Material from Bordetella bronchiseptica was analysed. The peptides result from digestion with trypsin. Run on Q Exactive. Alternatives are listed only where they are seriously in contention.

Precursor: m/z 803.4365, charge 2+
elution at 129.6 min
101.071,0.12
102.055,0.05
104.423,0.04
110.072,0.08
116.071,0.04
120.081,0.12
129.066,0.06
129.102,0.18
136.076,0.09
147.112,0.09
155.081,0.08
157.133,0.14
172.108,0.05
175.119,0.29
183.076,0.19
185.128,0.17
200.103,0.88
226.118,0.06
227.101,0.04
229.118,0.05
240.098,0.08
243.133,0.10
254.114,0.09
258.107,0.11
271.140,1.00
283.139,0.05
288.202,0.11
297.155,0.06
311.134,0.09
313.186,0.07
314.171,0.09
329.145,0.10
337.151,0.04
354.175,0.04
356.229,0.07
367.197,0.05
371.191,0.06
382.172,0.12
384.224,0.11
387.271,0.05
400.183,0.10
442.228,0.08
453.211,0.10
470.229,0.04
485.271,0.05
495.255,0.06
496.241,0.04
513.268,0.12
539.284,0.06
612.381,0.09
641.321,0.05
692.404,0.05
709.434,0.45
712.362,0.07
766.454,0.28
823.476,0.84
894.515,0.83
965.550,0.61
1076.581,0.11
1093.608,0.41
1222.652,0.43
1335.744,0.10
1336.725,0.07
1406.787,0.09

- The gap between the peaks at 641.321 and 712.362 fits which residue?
  Gap: 71.041 | Match: alanine (A) | Residue mass: 71.037

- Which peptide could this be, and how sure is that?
  AQALEQAAGGPPGAVLR
Probability correct: 99%

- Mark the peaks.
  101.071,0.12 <imm. Q>
102.055,0.05 <imm. E>
104.423,0.04 <unknown>
110.072,0.08 <unknown>
116.071,0.04 <unknown>
120.081,0.12 <unknown>
129.066,0.06 <internal-AG>
129.102,0.18 <unknown>
136.076,0.09 <unknown>
147.112,0.09 <unknown>
155.081,0.08 <internal-GP>
157.133,0.14 <internal-AL-CO>
172.108,0.05 <a2>
175.119,0.29 <y1>
183.076,0.19 <b2-NH3>
185.128,0.17 <internal-AL>
200.103,0.88 <b2>
226.118,0.06 <internal-PGA>
227.101,0.04 <unknown>
229.118,0.05 <unknown>
240.098,0.08 <internal-EQ-H2O>
243.133,0.10 <internal-LE>
254.114,0.09 <b3-NH3>
258.107,0.11 <internal-EQ>
271.140,1.00 <b3>
283.139,0.05 <internal-AGGP>
288.202,0.11 <y2>
297.155,0.06 <unknown>
311.134,0.09 <internal-EQA-H2O>
313.186,0.07 <internal-QAL>
314.171,0.09 <internal-ALE>
329.145,0.10 <internal-EQA>
337.151,0.04 <unknown>
354.175,0.04 <unknown>
356.229,0.07 <a4>
367.197,0.05 <b4-NH3>
371.191,0.06 <internal-LEQ>
382.172,0.12 <unknown>
384.224,0.11 <b4>
387.271,0.05 <y3>
400.183,0.10 <internal-EQAA>
442.228,0.08 <internal-QALE>
453.211,0.10 <unknown>
470.229,0.04 <unknown>
485.271,0.05 <a5>
495.255,0.06 <b5-H2O>
496.241,0.04 <b5-NH3>
513.268,0.12 <b5>
539.284,0.06 <unknown>
612.381,0.09 <y6>
641.321,0.05 <b6>
692.404,0.05 <y7-NH3>
709.434,0.45 <y7>
712.362,0.07 <b7>
766.454,0.28 <y8>
823.476,0.84 <y9>
894.515,0.83 <y10>
965.550,0.61 <y11>
1076.581,0.11 <y12-NH3>
1093.608,0.41 <y12>
1222.652,0.43 <y13>
1335.744,0.10 <y14>
1336.725,0.07 <unknown>
1406.787,0.09 <unknown>

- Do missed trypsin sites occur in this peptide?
  None present.

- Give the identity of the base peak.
  The signal at m/z 271.140 corresponds to b3, namely the first 3 residues (AQA), charge 1+.

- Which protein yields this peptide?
  Methionyl-tRNA formyltransferase (fmt, Q7WQS8), residues 257 to 273.

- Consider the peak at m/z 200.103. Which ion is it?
  Identity of m/z 200.103: b2 - the first 2 residues (AQ), charge 1+.